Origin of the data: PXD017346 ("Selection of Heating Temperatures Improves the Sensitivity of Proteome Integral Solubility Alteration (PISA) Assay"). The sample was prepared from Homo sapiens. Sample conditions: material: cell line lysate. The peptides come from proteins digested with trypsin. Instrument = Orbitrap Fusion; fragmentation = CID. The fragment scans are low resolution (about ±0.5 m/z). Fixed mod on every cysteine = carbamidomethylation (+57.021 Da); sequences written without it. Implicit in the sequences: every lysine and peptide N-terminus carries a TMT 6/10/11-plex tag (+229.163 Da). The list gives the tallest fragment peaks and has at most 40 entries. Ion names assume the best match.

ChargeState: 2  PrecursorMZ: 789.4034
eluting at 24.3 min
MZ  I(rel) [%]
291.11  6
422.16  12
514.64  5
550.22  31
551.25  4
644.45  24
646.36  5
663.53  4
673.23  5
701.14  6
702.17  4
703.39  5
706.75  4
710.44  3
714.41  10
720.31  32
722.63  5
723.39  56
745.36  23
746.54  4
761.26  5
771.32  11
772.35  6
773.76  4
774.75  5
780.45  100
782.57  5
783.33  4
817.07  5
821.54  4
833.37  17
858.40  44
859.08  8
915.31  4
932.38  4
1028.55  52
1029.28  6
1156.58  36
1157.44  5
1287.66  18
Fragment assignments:
m/z 291.11: y3 +GTN
m/z 422.16: y4 +M
m/z 550.22: y5 +Q
m/z 720.31: y7 +GL
m/z 833.37: y8 +I
m/z 932.38: y9 +V
m/z 745.36: b5
m/z 858.40: b6 +I
m/z 1028.55: b8 +GL
m/z 1156.58: b9 +Q
m/z 1287.66: b10 +M
m/z 703.39: y7-NH3
m/z 780.45: p-H2O++
m/z 551.25: y5 13C
m/z 746.54: b5 13C
m/z 1157.44: b9 13C
First choice: AGQCVIGLQMGTN
Probability: 99%
Modifications: only the fixed ones
Mass error: +1.1 ppm
Cleavages seen: 6 of 12
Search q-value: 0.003
Protein: Calponin-2 (CNN2, Q99439)
Protein positions: 161-173
Protein's organism: Homo sapiens
Observed mass: 1576.792 Da
Specificity: one end was not made by the enzyme
Order taken from the database: A1-C4, G7-L8, G11-N13